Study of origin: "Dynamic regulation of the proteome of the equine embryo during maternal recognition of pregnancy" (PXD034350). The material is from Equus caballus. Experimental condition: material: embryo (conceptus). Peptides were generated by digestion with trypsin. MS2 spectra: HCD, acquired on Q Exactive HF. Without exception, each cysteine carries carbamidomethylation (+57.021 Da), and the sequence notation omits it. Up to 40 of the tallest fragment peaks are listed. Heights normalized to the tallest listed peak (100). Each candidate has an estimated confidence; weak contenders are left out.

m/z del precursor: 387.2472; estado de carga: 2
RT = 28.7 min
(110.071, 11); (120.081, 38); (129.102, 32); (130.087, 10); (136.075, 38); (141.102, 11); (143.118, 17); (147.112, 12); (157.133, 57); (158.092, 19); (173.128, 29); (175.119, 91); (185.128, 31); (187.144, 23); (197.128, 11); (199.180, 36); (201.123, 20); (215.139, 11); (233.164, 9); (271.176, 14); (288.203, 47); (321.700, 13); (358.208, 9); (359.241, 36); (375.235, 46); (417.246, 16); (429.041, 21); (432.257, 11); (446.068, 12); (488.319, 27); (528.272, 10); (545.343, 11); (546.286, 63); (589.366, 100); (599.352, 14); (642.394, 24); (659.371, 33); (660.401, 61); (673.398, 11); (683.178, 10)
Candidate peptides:
  LATLTVR (prob. 95%)
Chemical formula: C34H64N10O10
Precursor error: -1.1 ppm
Explained intensity: 52%
Bond coverage: 5 of 6
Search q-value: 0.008
Species: Equus caballus
Neutral mass: 772.480 Da
Order not shown by the fragments: T5-V6
Fragment ions: a(2) 157.133 | y(1)-NH3 158.092 | internal TV-CO 173.128 | y(1) 175.119 | b(2) 185.128 | internal TL-CO 187.144 | internal TL-H2O 197.128 | internal TV 201.123 | internal TL 215.139 | y(6)-H2O^2 321.700 | y(3)-NH3 358.208 | y(3) 375.235 | y(4) 488.319 | y(5) 589.366 | y(6)-H2O 642.394 | y(6) 660.401